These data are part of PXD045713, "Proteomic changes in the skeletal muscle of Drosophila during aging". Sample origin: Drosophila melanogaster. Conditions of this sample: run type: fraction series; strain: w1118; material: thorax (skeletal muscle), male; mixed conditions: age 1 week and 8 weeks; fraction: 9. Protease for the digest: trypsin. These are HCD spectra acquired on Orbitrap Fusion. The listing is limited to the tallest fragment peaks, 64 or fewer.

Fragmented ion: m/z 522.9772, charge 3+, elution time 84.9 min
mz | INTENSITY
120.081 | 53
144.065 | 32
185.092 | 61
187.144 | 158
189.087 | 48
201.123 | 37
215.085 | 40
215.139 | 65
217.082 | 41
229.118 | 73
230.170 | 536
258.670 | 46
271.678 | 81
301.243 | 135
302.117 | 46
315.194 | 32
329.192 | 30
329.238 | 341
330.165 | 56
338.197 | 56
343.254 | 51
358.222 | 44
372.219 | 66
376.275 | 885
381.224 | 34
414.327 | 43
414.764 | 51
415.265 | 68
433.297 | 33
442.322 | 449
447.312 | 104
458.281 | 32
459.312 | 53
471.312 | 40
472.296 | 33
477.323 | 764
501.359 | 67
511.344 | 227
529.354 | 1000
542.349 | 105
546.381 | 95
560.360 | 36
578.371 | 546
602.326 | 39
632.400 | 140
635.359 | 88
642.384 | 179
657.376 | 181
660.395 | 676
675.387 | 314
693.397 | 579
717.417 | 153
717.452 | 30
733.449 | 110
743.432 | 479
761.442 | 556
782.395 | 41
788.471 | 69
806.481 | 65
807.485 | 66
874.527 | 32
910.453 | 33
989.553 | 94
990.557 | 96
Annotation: 187.144: internal-TL-CO, 189.087: internal-DT-CO, 201.123: internal-LS, 215.139: internal-TL, 217.082: internal-DT, 229.118: internal-LD, 230.170: intact tag, 301.243: a1+, 329.238: b1+, 330.165: internal-TLD, 338.197: y4-H2O++, 376.275: y1+, 414.327: a2+, 442.322: b2+, 459.312: y2-H2O+, 477.323: y2+, 501.359: a3+, 511.344: b3-H2O+, 529.354: b3+, 560.360: y3-H2O+, 578.371: y3+, 632.400: a4+, 642.384: b4-H2O+, 660.395: b4+, 675.387: y4-H2O+, 693.397: y4+, 733.449: a5+, 743.432: b5-H2O+, 761.442: b5+, 788.471: y5-H2O+, 806.481: y5+, 807.485: y5+ M+1, 874.527: b6+, 989.553: b7+, 990.557: b7+ M+1
Rank 1: [+229.1629]-VLSMTLDTTK[+229.1629] (firm, 99%)
PTMs: a TMT 6/10/11-plex tag on the N-terminus and a TMT 6/10/11-plex tag on K10 | Calculated monoisotopic mass: 1565.9104 Da | Intensity explained: 84% | Measured neutral mass: 1565.910 Da